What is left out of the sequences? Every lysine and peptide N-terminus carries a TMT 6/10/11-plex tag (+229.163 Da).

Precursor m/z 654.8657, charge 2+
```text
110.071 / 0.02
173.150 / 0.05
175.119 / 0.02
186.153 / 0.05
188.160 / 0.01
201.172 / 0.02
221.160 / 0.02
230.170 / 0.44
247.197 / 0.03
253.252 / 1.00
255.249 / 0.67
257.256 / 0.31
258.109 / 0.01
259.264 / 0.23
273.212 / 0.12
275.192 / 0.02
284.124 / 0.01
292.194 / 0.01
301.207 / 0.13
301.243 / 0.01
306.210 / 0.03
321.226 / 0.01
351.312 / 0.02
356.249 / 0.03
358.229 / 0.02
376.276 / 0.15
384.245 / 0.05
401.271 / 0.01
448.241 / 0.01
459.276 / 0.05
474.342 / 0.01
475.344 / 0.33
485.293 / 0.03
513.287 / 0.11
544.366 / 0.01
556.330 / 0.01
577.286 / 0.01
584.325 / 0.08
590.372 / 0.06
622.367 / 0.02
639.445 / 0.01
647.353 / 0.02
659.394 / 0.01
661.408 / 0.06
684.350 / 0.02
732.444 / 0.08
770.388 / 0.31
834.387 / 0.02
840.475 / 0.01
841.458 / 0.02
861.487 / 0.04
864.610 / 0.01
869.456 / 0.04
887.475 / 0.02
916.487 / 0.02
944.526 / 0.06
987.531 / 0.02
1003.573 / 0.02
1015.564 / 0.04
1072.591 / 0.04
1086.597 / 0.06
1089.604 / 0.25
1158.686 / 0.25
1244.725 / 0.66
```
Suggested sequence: AM(ox)EAADVK (99%)
Modified residues: oxidation on M2 | Precursor error: +0.6 ppm | Matched intensity: 33% | Cleavages seen: 7 of 7 | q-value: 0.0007 | Protein match: Large ribosomal subunit protein eL14 domain-containing protein (KIW84_063632, A0A9D4WAC7) | Species: Pisum sativum | Observed mass: 1307.717 Da
Fragment matches: y1 at 376.276 | y2 at 475.344 | y3 at 590.372 | y4 at 661.408 | y5 at 732.444 | y6 at 861.487 | b1 at 301.207 | b2 at 448.241 | b3 at 577.286 | b6 at 834.387 | y7-CH4SO at 944.526 | b2-CH4SO at 384.245 | b3-CH4SO at 513.287 | b4-CH4SO at 584.325 | b6-CH4SO at 770.388 | b7-CH4SO at 869.456 | a1 at 273.212 | whole tag at 230.170

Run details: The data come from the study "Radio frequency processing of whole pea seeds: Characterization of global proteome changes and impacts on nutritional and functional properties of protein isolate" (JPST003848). Sample source (organism): Lathyrus oleraceus subsp. oleraceus. Sample conditions: material: seed protein isolate. Proteins were subjected to digestion with trypsin. The experiment used Q Exactive as its mass spectrometer.